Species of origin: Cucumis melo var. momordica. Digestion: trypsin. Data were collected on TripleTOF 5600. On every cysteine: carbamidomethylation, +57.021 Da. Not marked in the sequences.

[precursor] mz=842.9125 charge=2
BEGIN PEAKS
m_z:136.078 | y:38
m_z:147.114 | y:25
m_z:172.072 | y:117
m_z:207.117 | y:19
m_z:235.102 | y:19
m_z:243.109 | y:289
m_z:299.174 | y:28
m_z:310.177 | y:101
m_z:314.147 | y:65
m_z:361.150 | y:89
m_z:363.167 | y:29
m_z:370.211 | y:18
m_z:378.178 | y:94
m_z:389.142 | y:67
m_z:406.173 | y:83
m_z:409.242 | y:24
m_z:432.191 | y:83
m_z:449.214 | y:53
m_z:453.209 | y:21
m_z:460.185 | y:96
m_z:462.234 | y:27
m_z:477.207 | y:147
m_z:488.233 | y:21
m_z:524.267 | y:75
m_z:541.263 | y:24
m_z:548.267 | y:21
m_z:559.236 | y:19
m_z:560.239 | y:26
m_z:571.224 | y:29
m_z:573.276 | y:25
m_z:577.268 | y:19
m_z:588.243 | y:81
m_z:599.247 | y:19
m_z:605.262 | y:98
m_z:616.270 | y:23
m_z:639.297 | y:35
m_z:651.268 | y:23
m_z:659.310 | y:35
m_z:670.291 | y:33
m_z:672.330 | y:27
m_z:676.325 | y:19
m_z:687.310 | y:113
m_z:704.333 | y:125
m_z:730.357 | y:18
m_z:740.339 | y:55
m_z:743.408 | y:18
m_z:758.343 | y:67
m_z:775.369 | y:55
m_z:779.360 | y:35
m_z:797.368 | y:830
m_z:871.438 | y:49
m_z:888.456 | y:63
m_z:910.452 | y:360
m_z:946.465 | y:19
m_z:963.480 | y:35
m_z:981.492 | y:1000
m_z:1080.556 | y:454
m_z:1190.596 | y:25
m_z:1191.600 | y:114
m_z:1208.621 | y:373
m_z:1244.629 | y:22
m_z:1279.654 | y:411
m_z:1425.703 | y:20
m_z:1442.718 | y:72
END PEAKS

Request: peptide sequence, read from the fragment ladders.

The neutral mass is 1683.810 Da for the 2+ precursor at m/z 842.9125.

Stepping through the y ions from the C-terminus, beginning from water plus a proton (19.018):
y1 147.114: +128.096 = K
y2 310.177: +163.063 = Y
y3 409.242: +99.065 = V
y4 524.267: +115.025 = D
y5 639.297: +115.030 = D
y6 740.339: +101.042 = T
y7 797.368: +57.029 = G
y8 910.452: +113.084 = L/I
y9 981.492: +71.040 = A
y10 1080.556: +99.064 = V
y11 1208.621: +128.065 = Q
y12 1279.654: +71.033 = A
y13 1442.718: +163.064 = Y
Final y -> MH+: 242.10 = a gap (could be N + Q, in either order)

b ions, from the N-terminus, starting at a proton (1.007):
b2 172.072: +171.065 = a gap (could be G + N, in either order)
b3 243.109: +71.037 = A
b4 406.173: +163.064 = Y
b5 477.207: +71.034 = A
b6 605.262: +128.055 = Q
b7 704.333: +99.071 = V
b8 775.369: +71.036 = A
b9 888.456: +113.087 = L/I

Reading, N- to C-terminus: [171.065]AYAQVALGTDDVYK (unresolved stretches are given as masses). L is written for L/I.

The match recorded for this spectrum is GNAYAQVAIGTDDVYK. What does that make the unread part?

GN weighs 171.064, for the gap of 171.065.
Whole peptide: calculated 1683.810 Da, measured 1683.810.

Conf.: confident, 99%
Annotation:
m/z 147.114: y1
m/z 310.177: y2
m/z 409.242: y3
m/z 524.267: y4
m/z 639.297: y5
m/z 740.339: y6
m/z 797.368: y7
m/z 910.452: y8
m/z 981.492: y9
m/z 1080.556: y10
m/z 1208.621: y11
m/z 1279.654: y12
m/z 1442.718: y13
m/z 172.072: b2
m/z 243.109: b3
m/z 406.173: b4
m/z 477.207: b5
m/z 605.262: b6
m/z 704.333: b7
m/z 775.369: b8
m/z 888.456: b9
m/z 779.360: y7-H2O
m/z 963.480: y9-H2O
m/z 1190.596: y11-H2O
m/z 1191.600: y11-NH3
m/z 1425.703: y13-NH3
m/z 389.142: b4-NH3
m/z 460.185: b5-NH3
m/z 588.243: b6-NH3
m/z 687.310: b7-NH3
m/z 758.343: b8-NH3
m/z 871.438: b9-NH3
m/z 378.178: a4
m/z 449.214: a5
m/z 363.167: YAQ internal
m/z 370.211: AQVA internal
m/z 462.234: YAQV internal
m/z 136.078: imm(Y)